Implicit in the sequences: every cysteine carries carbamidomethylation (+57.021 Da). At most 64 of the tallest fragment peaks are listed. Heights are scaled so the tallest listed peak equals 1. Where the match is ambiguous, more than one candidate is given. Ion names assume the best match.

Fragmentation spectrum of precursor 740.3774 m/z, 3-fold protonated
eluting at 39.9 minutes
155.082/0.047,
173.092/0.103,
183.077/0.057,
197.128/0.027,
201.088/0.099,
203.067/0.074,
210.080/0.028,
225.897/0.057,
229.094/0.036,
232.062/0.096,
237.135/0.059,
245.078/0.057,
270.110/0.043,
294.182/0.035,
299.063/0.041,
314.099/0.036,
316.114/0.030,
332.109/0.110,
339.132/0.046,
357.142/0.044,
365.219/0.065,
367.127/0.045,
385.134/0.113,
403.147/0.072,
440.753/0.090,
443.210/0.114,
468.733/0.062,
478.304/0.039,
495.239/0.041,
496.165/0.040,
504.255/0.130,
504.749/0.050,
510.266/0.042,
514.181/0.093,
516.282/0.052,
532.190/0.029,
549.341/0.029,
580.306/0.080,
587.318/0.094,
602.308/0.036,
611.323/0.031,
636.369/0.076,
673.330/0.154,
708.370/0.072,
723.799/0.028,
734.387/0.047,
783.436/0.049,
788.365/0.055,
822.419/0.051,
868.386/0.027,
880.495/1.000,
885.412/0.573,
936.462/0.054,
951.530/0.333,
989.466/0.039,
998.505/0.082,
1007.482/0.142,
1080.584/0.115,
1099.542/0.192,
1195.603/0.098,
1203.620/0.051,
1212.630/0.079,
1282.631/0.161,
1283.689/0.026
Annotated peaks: 510.266 is y4 | 673.330 is y5 | 788.365 is y6 | 885.412 is y7 | 443.210 is y7^2+ | 998.505 is y8 | 1099.542 is y9 | 1212.630 is y10 | 237.135 is b2 | 580.306 is b5 | 708.370 is b6 | 822.419 is b7 | 936.462 is b8 | 468.733 is b8^2+ | 1007.482 is b9 | 504.255 is b9^2+ | 611.323 is b11^2+ | 868.386 is y7-NH3 | 1195.603 is y10-NH3 | 989.466 is b9-H2O | 495.239 is b9-H2O^2+ | 1203.620 is b11-H2O | 602.308 is b11-H2O^2+
Candidate peptides:
1. VHTEIQNNALTLPDYFTSR - secure, 99%
Mods: none
Molecular formula: C98H151N27O32
Precursor mass error: +3.8 ppm
Explained intensity: 38%
Cleavages seen: 12 of 18
Residues whose order the peaks leave open: V1-H2, T3-I5, F16-R19

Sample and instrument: Digest: trypsin. The fragmentation method was HCD, and the measurements were made on Q Exactive HF.